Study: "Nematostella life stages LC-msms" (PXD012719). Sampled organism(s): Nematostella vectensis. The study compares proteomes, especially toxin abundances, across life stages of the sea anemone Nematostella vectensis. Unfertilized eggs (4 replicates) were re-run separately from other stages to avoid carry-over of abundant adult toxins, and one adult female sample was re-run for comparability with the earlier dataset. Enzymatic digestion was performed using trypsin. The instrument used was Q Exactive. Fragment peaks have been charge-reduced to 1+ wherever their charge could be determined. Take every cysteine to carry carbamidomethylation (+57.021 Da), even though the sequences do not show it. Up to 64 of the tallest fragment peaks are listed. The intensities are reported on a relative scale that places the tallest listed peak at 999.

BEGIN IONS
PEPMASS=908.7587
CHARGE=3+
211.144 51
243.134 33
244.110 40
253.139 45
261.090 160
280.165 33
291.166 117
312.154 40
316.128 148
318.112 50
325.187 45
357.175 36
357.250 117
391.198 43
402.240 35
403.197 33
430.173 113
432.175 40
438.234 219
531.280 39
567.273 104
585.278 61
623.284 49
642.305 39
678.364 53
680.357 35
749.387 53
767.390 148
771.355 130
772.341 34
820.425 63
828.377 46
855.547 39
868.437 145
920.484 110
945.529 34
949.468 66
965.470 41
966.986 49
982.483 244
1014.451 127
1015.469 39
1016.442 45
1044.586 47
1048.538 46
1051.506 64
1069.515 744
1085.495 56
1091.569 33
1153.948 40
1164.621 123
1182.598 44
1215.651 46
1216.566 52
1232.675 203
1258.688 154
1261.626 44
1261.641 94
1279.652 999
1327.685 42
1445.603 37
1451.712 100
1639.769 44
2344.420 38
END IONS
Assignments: y(3) = 291.17, y(4) = 438.23, y(5) = 567.27, y(6) = 680.36, y(7) = 767.39, y(8) = 868.44, y(9) = 982.48, y(10) = 1069.52, y(11) = 1182.60, y(12) = 1279.65, y(14) = 1451.71, y(16) = 1639.77, b(2) = 316.13, b(3) = 430.17, b(6) = 771.36, b(7) = 828.38, b(8) = 1014.45, b(9) = 1085.50, b(13) = 1445.60, y(7)-18 = 749.39, y(9)-17 = 965.47, y(10)-18 = 1051.51, y(12)-18 = 1261.64, b(5)-17 = 623.28, int(PL) = 211.14, int(LE) = 243.13, int(NPL) = 325.19
Rank 1: WENPLMGWASTGDPLSNTSLEFGSK [almost certain, 99%]
PTMs: none | Chemical formula: C121H178N30O40S | Monoisotopic mass: 2723.2537 Da | Protein match: NADH dehydrogenase [ubiquinone] iron-sulfur protein 4, mitochondrial (NEMVEDRAFT_v1g236104, A7SYP5) | Location: 100-124 | Species: Nematostella vectensis | Measured neutral mass: 2723.254 Da | Order taken from the database: W1-E2, P4-M6, S10-T11, G12-D13, G23-K25